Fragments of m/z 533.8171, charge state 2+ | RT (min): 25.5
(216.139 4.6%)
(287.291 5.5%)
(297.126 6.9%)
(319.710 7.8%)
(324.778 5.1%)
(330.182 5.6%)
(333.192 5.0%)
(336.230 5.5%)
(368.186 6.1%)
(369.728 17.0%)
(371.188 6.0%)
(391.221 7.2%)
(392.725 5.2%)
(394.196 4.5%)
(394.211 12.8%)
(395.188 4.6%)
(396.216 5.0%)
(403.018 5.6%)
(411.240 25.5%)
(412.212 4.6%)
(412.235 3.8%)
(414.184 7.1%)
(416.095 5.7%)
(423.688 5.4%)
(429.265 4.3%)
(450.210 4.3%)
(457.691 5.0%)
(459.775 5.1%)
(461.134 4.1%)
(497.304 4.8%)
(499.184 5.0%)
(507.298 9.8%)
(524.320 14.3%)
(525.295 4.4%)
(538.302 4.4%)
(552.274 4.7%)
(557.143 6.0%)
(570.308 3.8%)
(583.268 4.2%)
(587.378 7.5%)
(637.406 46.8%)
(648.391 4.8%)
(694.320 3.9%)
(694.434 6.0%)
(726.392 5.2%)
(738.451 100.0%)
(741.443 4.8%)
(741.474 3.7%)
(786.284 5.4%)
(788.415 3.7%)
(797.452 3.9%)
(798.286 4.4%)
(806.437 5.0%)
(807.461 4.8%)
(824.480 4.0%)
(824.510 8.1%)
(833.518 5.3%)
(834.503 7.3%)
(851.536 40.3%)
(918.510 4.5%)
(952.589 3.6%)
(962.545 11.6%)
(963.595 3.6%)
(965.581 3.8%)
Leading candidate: NTLTLIHVR (near certain)
Mods: none
Monoisotopic mass: 1065.6295 Da
Precursor mass error: -9.2 ppm
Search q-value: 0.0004
Measured neutral mass: 1065.620 Da
Cleavage: one end was not made by the enzyme
Order not fixed by the main ion series: H7-R9
Interpreted peaks: 411.240 [y3] | 524.320 [y4] | 637.406 [y5] | 738.451 [y6] | 369.728 [y6^2] | 851.536 [y7] | 952.589 [y8] | 394.211 [y3-NH3] | 507.298 [y4-NH3] | 833.518 [y7-H2O] | 834.503 [y7-NH3] | 412.212 [b4-H2O] | 525.295 [b5-H2O] | 429.265 [int. TLTL]

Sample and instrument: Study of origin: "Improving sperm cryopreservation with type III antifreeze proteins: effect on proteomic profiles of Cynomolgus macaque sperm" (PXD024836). Experimental condition: organism: Macaca fascicularis; material: sperm. Protease for the digest: trypsin. The instrument used was timsTOF Pro.